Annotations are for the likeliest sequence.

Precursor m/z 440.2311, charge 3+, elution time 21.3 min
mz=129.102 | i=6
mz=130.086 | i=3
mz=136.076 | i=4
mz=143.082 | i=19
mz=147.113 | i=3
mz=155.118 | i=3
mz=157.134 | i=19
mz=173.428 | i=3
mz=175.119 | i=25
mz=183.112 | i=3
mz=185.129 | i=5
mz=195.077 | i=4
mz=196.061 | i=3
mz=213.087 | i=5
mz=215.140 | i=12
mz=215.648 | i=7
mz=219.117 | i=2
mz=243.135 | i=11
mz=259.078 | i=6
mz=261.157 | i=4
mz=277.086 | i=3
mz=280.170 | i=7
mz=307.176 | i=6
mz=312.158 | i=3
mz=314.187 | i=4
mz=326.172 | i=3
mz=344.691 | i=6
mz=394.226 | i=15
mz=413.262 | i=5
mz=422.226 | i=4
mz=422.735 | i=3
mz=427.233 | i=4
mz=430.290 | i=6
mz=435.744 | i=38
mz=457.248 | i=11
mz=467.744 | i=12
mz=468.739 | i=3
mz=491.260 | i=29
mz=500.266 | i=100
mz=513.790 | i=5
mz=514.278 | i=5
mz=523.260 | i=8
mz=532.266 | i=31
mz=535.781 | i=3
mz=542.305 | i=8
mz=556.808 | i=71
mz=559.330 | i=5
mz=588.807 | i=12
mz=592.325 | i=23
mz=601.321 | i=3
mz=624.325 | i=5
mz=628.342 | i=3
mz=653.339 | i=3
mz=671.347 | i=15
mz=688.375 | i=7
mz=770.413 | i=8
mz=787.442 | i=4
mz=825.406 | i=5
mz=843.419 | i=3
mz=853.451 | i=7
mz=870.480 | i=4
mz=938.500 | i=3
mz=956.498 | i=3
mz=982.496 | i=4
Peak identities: [(500.266, "y8-64(2+)"), (556.808, "y9-64(2+)"), (435.744, "y7-64(2+)"), (532.266, "y8(2+)"), (175.119, "y1"), (592.325, "y10-64(2+)"), (143.082, "b2"), (671.347, "y5-17"), (394.226, "y6(2+)"), (467.744, "y7(2+)"), (588.807, "y9(2+)"), (542.305, "y4-17"), (523.260, "y8-18(2+)"), (770.413, "y6-17"), (280.170, "y4(2+)"), (215.648, "y3(2+)"), (688.375, "y5"), (344.691, "y5(2+)"), (430.290, "y3"), (624.325, "y10(2+)"), (825.406, "b8-64"), (559.330, "y4"), (413.262, "y3-17"), (870.480, "y7-64"), (787.442, "y6")]
ID: AAIEM[+15.9949]VEEVRR
Conf.: very strong
Modifications: oxidation on M5; Molecular formula: C54H95N17O19S; Monoisotopic mass: 1317.6711 Da; Mass error: +0.3 ppm; Explained intensity: 68%; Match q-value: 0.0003; Measured neutral mass: 1317.671 Da

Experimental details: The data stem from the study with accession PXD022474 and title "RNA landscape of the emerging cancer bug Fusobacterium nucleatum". The analysed material came from Fusobacterium nucleatum subsp. nucleatum ATCC 23726. Sample conditions: strain: ATCC 23726. Enzymatic digestion was performed using trypsin. Mass spectrometer Orbitrap Fusion, fragmentation HCD.